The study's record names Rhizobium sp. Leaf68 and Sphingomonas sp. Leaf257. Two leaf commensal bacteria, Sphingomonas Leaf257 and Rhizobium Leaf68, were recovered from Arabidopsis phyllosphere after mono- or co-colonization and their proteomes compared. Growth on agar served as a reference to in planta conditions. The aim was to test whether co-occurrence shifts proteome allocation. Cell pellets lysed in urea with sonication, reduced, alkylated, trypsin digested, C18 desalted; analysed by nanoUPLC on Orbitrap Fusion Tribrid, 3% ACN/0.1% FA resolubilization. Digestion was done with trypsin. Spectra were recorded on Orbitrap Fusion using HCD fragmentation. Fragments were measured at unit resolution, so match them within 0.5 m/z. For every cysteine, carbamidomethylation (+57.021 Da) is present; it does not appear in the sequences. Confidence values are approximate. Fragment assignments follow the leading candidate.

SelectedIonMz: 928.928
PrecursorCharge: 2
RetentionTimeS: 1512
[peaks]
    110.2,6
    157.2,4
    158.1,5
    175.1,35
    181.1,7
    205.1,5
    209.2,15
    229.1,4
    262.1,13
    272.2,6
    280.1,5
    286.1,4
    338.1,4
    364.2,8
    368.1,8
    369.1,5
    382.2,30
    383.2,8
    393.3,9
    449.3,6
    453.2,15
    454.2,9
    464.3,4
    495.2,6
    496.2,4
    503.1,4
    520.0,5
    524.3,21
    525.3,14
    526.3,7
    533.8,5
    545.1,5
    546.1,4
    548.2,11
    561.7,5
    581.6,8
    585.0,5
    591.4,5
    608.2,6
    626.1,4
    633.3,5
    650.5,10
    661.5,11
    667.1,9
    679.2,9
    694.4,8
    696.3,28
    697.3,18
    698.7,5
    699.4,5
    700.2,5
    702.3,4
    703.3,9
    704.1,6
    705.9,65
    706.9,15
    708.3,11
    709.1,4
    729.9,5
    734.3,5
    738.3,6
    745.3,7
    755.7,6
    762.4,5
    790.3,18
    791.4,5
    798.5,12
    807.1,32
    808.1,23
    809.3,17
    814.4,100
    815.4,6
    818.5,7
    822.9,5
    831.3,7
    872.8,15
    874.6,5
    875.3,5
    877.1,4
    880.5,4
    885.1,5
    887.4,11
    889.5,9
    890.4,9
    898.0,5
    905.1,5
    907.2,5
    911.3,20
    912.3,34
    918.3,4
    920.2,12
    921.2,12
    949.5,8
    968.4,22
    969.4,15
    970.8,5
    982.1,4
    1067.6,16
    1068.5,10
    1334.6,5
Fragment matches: y_1 175.1, y_5 548.2, y_8 968.4, y_9 1067.6, y_14++ 807.1, b_3 382.2, b_4 453.2, b_5 524.3, b_6 661.5, b_7 790.3, b_8 889.5, y_1-H2O 157.2, y_1-NH3 158.1, b_3-H2O 364.2, a_6 633.3, a_7 762.4, prec-H2O++ 920.2, immonium H 110.2, b_3 13C 383.2, y_8 13C 969.4, y_9 13C 1068.5
Peptide call: LMHAAHQ[+0.9840]VCPYSNATR (near certain)
Modifications: deamidation on Q7
Elemental formula: C78H121N25O24S2
Matched intensity: 28%
Bond coverage: 9 of 15